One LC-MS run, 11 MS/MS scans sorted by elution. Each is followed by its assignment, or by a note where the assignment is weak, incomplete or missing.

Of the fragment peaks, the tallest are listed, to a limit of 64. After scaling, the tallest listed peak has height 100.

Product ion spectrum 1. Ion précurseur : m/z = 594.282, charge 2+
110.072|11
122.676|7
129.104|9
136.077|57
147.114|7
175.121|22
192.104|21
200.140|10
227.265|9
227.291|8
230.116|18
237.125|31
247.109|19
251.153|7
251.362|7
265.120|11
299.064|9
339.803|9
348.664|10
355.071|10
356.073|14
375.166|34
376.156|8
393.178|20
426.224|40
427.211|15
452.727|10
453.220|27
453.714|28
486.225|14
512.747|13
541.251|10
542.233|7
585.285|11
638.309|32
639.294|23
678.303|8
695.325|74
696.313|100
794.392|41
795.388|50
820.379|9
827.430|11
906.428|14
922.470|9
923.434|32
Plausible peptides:
1) YTQVGPDHN(+0.98)R | 85%
2) anything else | 15%
Molecular formula: C50H74N16O18
Monoisotopic mass: 1186.5367 Da
Intensity explained: 60%
Bonds covered: 8 of 9
Organism: Homo sapiens
Order taken from the database: H8-N9
Peaks accounted for:
110.072: immonium H
136.077: immonium Y
175.121: y1+
230.116: internal TQ
237.125: a2+
247.109: b2-H2O+
265.120: b2+
348.664: y6++
375.166: b3-H2O+
376.156: b3-NH3+
393.178: b3+
427.211: y3+
453.220: y8-H2O++
453.714: y8-NH3++
512.747: y9++
542.233: y4+
585.285: parent-H2O++
639.294: y5+
678.303: y6-H2O+
696.313: y6+
795.388: y7+
906.428: y8-NH3+
923.434: y8+

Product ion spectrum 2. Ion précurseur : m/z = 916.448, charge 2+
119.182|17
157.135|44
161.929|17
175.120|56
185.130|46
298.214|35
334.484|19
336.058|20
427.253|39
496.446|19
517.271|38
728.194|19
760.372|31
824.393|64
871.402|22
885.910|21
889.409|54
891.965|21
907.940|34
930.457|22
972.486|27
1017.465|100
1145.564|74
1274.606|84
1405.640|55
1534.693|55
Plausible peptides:
1) ALIEMEKQQ(+0.98)QDQVDR | 85%
2) ALIEMEKQQQ(+0.98)DQVDR | 10%
The peaks do not settle the modification site.
Molecular formula: C75H126N22O29S
Monoisotopic mass: 1830.8782 Da
Intensity explained: 80%
Bonds covered: 10 of 14
Organism: Homo sapiens
Order taken from the database: A1-L2, Q10-D11, Q12-D14
Peaks accounted for under the best match:
157.135: a2+
175.120: y1+
185.130: b2+
298.214: b3+
427.253: b4+
517.271: y4+
760.372: y6+
824.393: y13++
871.402: y7-H2O+
889.409: y7+
907.940: parent-NH3++
1017.465: y8+
1145.564: y9+
1274.606: y10+
1405.640: y11+
1534.693: y12+

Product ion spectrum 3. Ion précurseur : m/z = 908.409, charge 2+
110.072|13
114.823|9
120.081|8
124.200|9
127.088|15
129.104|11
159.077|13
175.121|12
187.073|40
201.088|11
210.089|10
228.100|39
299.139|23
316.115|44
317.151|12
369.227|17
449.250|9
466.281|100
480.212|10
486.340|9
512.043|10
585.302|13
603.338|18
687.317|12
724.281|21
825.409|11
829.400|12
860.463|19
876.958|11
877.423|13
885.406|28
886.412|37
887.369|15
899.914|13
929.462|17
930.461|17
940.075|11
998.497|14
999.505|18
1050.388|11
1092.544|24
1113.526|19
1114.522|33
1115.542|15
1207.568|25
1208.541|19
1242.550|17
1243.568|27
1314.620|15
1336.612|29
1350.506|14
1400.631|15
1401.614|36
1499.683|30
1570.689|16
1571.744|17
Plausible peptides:
1) (+57.02)-STAYEDYYYHPPPR | 70%
2) anything else | 30%
Peaks accounted for:
110.072: immonium H
175.121: y1+
228.100: b2-H2O+
299.139: b3-H2O+
317.151: b3+
369.227: y3+
449.250: y4-NH3+
466.281: y4+
480.212: b4+
603.338: y5+
724.281: b6+
929.462: y7+
930.461: y7+ isotope
1050.388: b8+
1092.544: y8+
1207.568: y9+
1336.612: y10+
1350.506: b10+
1499.683: y11+
1570.689: y12+

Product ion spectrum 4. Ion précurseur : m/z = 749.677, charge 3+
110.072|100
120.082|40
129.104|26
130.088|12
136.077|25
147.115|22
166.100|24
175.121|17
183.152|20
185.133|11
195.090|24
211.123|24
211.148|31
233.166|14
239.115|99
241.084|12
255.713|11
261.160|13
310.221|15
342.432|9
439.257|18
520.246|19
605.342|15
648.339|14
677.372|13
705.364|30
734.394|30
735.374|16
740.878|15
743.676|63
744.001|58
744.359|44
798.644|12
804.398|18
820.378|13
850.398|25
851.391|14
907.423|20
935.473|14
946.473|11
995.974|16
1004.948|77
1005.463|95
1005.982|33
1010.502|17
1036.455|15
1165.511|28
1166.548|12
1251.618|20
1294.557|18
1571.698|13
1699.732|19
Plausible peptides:
1) HTPLVEFEEEESD(+57.02)KRESE | 25%
2) HTPLVEFEEEESDK(+57.02)RESE | 25%
3) HTPLVEFEEEE(+57.02)SDKRESE | 10%
4) HTPLVEFEEEESDKRE(+57.02)SE | 5%
5) anything else | 35%
The peaks do not settle the modification site.
Peaks accounted for under the best match:
110.072: immonium H
120.082: immonium F
183.152: internal PL-CO
211.123: a2+
211.148: internal PL
239.115: b2+
520.246: y4+
648.339: y5+
677.372: b6+
743.676: parent-H2O+++
744.001: parent-NH3+++
820.378: y6+
907.423: y7+
935.473: b8-H2O+
995.974: y16-H2O++
1004.948: y16++
1036.455: y8+
1165.511: y9+
1294.557: y10+
1699.732: y13+

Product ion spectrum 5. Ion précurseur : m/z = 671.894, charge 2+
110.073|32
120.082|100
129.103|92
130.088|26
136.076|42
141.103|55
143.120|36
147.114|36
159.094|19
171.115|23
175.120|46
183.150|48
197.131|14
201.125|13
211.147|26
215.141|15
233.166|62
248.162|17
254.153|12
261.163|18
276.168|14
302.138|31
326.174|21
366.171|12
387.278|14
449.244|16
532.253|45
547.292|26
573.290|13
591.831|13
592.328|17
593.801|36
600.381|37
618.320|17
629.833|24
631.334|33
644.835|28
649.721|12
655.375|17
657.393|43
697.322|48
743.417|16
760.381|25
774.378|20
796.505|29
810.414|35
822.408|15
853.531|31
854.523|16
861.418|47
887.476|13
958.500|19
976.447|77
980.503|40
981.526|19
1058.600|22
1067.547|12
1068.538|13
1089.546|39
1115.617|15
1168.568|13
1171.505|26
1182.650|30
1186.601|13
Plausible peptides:
1) KVFD(+57.02)PVPVGVTK | 35%
2) anything else | 65%
Peaks accounted for:
120.082: immonium F
129.103: y1-H2O+
130.088: y1-NH3+
147.114: y1+
211.147: b2-NH3+
248.162: y2+
547.292: b4+
600.381: y6+
743.417: b6+
796.505: y8+
1115.617: y10+

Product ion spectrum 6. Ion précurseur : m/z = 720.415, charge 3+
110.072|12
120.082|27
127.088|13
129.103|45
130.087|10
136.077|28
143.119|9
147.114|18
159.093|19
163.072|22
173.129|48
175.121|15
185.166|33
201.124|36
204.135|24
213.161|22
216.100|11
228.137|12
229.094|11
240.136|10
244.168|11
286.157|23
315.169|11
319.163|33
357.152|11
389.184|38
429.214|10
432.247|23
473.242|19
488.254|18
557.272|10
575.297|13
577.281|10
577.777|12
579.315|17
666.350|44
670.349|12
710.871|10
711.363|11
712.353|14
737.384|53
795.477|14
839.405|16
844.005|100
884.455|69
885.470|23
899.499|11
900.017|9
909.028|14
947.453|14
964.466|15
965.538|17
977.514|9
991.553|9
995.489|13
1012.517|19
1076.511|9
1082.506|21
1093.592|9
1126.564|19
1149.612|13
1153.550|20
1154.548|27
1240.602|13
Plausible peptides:
1) NTKEPPLSLTIH(+57.02)LTSPVVR | 35%
2) anything else | 65%
Peaks accounted for:
110.072: immonium H
175.121: y1+
216.100: b2+
473.242: b4+
795.477: y14++
844.005: y15++
885.470: b16-NH3++
900.017: y16-NH3++

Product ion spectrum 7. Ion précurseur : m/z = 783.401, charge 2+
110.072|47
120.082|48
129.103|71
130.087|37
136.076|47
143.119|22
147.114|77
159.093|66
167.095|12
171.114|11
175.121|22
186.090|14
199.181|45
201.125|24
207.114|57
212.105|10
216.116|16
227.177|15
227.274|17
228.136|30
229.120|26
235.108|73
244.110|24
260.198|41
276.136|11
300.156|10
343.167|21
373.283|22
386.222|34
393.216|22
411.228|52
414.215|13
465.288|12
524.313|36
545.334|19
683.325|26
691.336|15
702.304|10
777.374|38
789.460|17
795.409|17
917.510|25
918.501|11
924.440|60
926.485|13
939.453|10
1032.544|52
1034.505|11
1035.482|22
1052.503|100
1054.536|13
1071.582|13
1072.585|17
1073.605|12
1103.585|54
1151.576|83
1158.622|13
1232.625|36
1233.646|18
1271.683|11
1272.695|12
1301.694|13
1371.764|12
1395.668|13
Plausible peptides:
1) AYVEANQ(+0.98)MLGDLIK | 60%
2) AYVEAN(+0.98)QMLGDLIK | 40%
The peaks do not settle the modification site.
Organism: Homo sapiens
Peaks accounted for under the best match:
129.103: y1-H2O+
130.087: y1-NH3+
136.076: immonium Y
147.114: y1+
207.114: a2+
235.108: b2+
260.198: y2+
300.156: internal VEA
373.283: y3+
545.334: y5+
789.460: y7+
918.501: y8+
1032.544: y9+
1103.585: y10+
1232.625: y11+

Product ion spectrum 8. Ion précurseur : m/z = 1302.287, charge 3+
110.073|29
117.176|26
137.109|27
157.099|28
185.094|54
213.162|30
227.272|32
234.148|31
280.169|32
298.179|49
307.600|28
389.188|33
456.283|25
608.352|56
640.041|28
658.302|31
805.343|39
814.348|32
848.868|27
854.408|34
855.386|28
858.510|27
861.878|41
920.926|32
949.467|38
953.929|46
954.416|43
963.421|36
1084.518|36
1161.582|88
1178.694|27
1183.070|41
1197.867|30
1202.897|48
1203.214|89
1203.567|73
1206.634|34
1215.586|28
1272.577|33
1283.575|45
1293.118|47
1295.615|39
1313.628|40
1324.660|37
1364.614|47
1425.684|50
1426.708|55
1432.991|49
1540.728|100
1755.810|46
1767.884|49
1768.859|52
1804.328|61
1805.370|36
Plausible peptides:
1) SPLPPEEEAKDEEEDQ(+0.98)TLVNLDTYTSDLHFQVSK | 30%
2) SPLPPEEEAKDEEEDQTLVNLDTYTSDLHFQVSK with an M+1 precursor | 10%
3) SPLPPEEEAKDEEEDQTLVN(+0.98)LDTYTSDLHFQVSK | 5%
4) anything else | 55%
Peaks accounted for under the best match:
110.073: immonium H
157.099: a2+
185.094: b2+
234.148: y2+
280.169: b3-H2O+
298.179: b3+
608.352: y5+
954.416: b17-H2O++
963.421: b17++
1161.582: y10+
1183.070: b21++
1283.575: y22-NH3++
1324.660: y11+
1425.684: y12+
1540.728: y13+
1755.810: y30++
1767.884: y15+
1804.328: y31++

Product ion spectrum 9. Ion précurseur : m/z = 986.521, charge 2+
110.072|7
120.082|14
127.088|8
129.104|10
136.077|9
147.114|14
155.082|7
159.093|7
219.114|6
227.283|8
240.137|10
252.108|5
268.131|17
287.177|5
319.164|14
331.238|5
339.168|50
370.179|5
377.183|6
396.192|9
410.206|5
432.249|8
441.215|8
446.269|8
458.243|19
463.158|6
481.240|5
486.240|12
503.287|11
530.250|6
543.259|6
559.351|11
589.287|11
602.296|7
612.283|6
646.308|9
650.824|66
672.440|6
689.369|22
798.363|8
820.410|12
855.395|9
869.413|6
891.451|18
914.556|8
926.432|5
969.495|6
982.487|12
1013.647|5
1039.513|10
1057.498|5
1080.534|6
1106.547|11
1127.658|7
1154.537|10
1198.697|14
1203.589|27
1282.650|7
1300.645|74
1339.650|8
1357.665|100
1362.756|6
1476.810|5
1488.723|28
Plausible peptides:
1) GPNNNNYANVELILDIAK | 90%
Molecular formula: C86H138N24O29
Monoisotopic mass: 1971.0062 Da
Intensity explained: 13%
Bonds covered: 10 of 17
Organism: Homo sapiens
Peptide ends: one end was not made by the enzyme
Order taken from the database: G1-P2, N3-Y7, E11-L12, I16-A17
Peaks accounted for:
127.088: a2+
129.104: y1-H2O+
136.077: immonium Y
147.114: y1+
155.082: b2+
331.238: y3+
446.269: y4+
559.351: y5+
672.440: y6+
914.556: y8+
1013.647: y9+
1127.658: y10+
1198.697: y11+

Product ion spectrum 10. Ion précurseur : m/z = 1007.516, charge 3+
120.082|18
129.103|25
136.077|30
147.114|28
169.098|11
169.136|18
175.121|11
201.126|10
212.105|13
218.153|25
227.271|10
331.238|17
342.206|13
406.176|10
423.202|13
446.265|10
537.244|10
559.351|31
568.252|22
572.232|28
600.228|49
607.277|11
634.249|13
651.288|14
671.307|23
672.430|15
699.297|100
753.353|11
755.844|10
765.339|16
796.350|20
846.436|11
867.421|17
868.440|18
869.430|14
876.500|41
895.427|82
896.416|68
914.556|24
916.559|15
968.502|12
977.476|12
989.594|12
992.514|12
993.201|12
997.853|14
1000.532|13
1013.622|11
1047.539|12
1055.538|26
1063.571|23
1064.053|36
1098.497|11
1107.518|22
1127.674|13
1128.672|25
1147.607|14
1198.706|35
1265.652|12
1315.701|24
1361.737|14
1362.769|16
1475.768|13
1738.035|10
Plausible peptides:
1) MAD(-18.01)HYVPVPGGPNNNNYANVELILDIAK | 85%
2) anything else | 15%
Molecular formula: C135H206N36O41S
Monoisotopic mass: 3019.4862 Da
Intensity explained: 50%
Bonds covered: 14 of 27
Organism: Homo sapiens
Order taken from the database: M1-Y5, P9-Y17, E21-L22
Peaks accounted for:
129.103: y1-H2O+
136.077: immonium Y
147.114: y1+
201.126: y2-NH3+
212.105: internal PGG
218.153: y2+
331.238: y3+
342.206: internal VEL
423.202: internal PGGPN
446.265: y4+
537.244: internal PGGPNN
559.351: y5+
572.232: a5+
600.228: b5+
671.307: a6+
672.430: y6+
699.297: b6+
796.350: b7+
867.421: a8+
895.427: b8+
914.556: y8+
1013.622: y9+
1063.571: y20++
1127.674: y10+
1198.706: y11+

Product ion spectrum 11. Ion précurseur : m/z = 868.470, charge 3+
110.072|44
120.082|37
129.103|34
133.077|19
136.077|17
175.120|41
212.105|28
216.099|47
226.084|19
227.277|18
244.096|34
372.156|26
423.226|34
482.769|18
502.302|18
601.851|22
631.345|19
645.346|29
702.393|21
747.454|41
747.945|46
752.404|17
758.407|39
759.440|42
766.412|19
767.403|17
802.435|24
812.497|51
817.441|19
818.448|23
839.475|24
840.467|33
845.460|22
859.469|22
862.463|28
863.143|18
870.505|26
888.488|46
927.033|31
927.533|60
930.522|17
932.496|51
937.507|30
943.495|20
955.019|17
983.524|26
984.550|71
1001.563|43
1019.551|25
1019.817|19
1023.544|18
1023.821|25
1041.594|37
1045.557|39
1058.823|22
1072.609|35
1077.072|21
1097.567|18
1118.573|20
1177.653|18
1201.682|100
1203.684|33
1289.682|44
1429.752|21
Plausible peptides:
1) VEGRPGASLPPLDLQ(+0.98)ALEKELVDR | 80%
2) anything else | 20%
Peaks accounted for:
175.120: y1+
216.099: internal GAS
423.226: internal PPLD
482.769: b10++
502.302: y4+
631.345: y5+
645.346: b13++
759.440: y6+
766.412: b15++
862.463: parent-H2O+++
888.488: y7+
984.550: y8-NH3+
1001.563: y8+
1072.609: y9+
1289.682: b13+
1429.752: y12+

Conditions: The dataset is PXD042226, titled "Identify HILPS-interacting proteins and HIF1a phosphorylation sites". The sample was sourced from Homo sapiens. Sample details: material: RNA pull-down eluate; treatment: bait: biotinylated sense HILPS RNA. The proteins were cleaved with trypsin. The peptide ions were fragmented by HCD; the mass spectrometer was Q Exactive.